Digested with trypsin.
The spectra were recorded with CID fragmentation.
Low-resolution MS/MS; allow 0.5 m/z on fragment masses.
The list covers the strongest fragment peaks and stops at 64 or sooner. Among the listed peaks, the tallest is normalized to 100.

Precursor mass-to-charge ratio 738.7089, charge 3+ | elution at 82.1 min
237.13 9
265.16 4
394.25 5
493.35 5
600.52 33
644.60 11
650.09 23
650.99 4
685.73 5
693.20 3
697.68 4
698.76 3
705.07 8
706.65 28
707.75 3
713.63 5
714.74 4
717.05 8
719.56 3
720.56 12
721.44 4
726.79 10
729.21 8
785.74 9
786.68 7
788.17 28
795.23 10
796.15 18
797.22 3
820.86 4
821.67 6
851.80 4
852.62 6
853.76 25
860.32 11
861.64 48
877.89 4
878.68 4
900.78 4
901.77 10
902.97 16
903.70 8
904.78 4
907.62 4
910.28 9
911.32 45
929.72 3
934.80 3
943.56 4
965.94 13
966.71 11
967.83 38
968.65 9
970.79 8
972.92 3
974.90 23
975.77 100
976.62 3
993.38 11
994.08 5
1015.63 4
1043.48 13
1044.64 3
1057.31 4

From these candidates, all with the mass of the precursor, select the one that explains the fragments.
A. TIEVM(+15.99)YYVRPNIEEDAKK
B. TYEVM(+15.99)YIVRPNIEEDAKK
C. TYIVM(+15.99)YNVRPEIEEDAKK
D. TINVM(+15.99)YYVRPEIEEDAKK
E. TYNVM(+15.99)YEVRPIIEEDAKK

B fits best.

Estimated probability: 99%
Peak labels: a2 (237.13); b2 (265.16); b3 (394.25); b4 (493.35); y10(2+) (600.52); y11(2+) (650.09); y17(3+) (705.07); y12(2+) (706.65); y13(2+) (788.17); y14(2+) (861.64); y15(2+) (911.32); y16(2+) (975.77); b8 (1015.63); y9 (1043.48); y9 isotope (1044.64); y17(2+) (1057.31)